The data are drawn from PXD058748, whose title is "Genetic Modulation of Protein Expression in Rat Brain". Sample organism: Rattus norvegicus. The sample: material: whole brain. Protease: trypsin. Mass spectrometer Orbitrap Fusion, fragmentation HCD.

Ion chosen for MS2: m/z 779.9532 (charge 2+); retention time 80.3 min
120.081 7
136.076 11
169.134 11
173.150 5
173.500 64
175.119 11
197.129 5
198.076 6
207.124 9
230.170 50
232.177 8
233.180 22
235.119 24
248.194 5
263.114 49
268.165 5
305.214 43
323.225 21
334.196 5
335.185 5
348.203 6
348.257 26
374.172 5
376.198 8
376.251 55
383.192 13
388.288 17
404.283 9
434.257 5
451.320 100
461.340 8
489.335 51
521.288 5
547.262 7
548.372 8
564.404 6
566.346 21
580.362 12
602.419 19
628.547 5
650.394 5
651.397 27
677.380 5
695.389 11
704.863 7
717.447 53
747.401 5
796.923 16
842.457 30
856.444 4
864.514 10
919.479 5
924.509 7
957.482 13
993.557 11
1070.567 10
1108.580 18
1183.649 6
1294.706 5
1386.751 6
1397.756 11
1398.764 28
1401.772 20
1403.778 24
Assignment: (tmtpro)-ALLDFEDK(tmtpro) (0.99)
Modified residues: a TMTpro tag on the N-terminus and a TMTpro tag on K8 | Formula: C59[13C]14H117N11[15N]4O21 | Precursor error: +1.2 ppm | Intensity explained: 46% | Backbone bonds with an ion: 7 of 7 | Organism: Rattus norvegicus | Neutral mass: 1557.892 Da | Residues whose order the peaks leave open: none
What each peak is: 120.081 [immonium F] | 305.214 [whole tag] | 348.257 [a1] | 376.251 [b1] | 451.320 [y1] | 461.340 [a2] | 489.335 [b2] | 566.346 [y2] | 602.419 [b3] | 677.380 [y3-H2O] | 695.389 [y3] | 717.447 [b4] | 842.457 [y4] | 864.514 [b5] | 957.482 [y5] | 993.557 [b6] | 1070.567 [y6] | 1108.580 [b7] | 1183.649 [y7]